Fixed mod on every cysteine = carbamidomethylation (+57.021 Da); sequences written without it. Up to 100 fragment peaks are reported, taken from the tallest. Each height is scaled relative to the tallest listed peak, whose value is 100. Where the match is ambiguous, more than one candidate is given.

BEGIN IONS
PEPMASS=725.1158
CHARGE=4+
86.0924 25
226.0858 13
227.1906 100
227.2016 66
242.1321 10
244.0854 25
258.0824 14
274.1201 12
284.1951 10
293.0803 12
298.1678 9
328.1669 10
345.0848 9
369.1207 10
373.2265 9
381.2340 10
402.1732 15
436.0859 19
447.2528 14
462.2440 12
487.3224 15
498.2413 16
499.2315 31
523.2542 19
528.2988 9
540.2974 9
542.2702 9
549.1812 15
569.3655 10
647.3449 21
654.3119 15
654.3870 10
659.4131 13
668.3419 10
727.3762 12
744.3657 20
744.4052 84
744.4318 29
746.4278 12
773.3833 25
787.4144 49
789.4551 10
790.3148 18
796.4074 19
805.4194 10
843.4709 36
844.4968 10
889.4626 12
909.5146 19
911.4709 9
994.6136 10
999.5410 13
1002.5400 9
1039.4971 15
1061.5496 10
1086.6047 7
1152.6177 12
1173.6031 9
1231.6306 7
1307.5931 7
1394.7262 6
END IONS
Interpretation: DQPSILEQQILQLCCDIVPCLQVK
P(correct): 0.90
Modifications: only the fixed ones
Calculated monoisotopic mass: 2896.4497 Da
Intensity explained: 28%
Bond coverage: 6 of 23
Protein: Focadhesin (FOCAD, Q5VW36)
Precursor neutral mass: 2896.434 Da
Stretches of unproven order: D1-Q9, I10-C14, C15-I17, L21-K24
Fragment matches: 226.09 (b2-H2O) | 487.32 (y4) | 499.23 (int PCLQ) | 523.25 (b5-H2O) | 540.30 (int PSILE) | 549.18 (int LCCD) | 647.34 (y5) | 727.38 (y6-NH3) | 744.37 (y12-NH3++) | 744.41 (y6) | 843.47 (y7) | 1039.50 (b9) | 1231.63 (y10)

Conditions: The material is from Homo sapiens. Recorded for this sample: strain: 201B7 induced pluripotent stem cell line (passage 32); material: cell lysate tryptic digest. The digesting enzyme was trypsin. For these measurements the instrument was TripleTOF 5600.